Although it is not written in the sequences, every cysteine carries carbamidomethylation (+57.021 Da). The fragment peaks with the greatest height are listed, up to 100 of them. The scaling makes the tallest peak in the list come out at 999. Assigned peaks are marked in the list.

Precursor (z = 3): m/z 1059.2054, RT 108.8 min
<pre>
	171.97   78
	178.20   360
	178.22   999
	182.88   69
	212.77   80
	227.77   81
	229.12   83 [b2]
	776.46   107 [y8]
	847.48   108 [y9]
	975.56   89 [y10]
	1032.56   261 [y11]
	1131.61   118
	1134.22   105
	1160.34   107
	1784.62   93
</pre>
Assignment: DLLEEDELLEQK[GG]FQEAVGQAGAISITSK (0.60) / other (0.40)
Precursor neutral mass: 3174.594 Da

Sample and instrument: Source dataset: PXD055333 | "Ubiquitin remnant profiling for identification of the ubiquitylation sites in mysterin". Origin (species): Homo sapiens. Experimental condition: strain: HEK293T; material: cells; genotype: mysterin RING finger mutant (H4014N) overexpression; extract: K-ε-GG ubiquitin remnant peptide enrichment. The protease used was trypsin. These are HCD spectra acquired on Orbitrap Fusion Lumos.